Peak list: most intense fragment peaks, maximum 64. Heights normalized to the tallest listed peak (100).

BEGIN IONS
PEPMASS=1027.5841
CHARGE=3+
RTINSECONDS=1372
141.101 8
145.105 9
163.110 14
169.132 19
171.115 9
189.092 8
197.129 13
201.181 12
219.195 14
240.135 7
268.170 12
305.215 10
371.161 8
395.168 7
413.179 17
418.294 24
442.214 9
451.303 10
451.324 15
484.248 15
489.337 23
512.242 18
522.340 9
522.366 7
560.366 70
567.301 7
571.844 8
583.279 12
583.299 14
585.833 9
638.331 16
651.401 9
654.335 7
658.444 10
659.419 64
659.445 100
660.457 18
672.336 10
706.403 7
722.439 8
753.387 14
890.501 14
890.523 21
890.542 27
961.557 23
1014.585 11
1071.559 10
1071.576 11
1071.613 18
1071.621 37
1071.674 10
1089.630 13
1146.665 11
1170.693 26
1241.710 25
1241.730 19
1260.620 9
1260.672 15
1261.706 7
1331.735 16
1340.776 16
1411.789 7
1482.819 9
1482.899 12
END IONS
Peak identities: 169.13 VP-28 internal | 171.12 AV internal | 197.13 VP internal | 240.14 AAP internal | 305.22 tag ion | 413.18 PSGGGG internal | 418.29 b1 | 451.32 y1 | 489.34 b2 | 522.37 y2 | 560.37 b3 | 651.40 y3 | 659.45 b4 | 722.44 y4 | 890.52 y6 | 961.56 y7 | 1014.59 b9 | 1071.61 b10 | 1089.63 y9 | 1146.67 y10 | 1170.69 b11 | 1241.71 b12 | 1260.67 y12 | 1331.74 y13 | 1340.78 b13
Putative peptide: [+304.2054]-LAAVPSGGGGVAVAAAPVAGGGGAAPAAEAK[+304.2054]
Estimated probability: 0.99
Mods: an iTRAQ 8-plex tag on the N-terminus and an iTRAQ 8-plex tag on K31 | Molecular formula: C121[13C]14H226N38[15N]2O41 | Cleavages seen: 19 of 30 | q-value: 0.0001 | Source protein: 60S acidic ribosomal protein (Ahy_A01g004004, A0A445EUK7) | Position in protein: 62-92 | Order not fixed by the main ion series: P5-G9, A14-V18, G23-A24, P26-A27

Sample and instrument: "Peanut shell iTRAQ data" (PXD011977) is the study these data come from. The sample under study is from Arachis hypogaea. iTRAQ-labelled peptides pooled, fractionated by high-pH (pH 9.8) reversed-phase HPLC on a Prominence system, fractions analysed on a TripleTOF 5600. The sample: run type: fraction series; material: shell; extract: high-pH reversed-phase peptide fraction; itraq channels: mixed treatment conditions. Proteins were subjected to digestion with trypsin. For these measurements the instrument was TripleTOF 5600.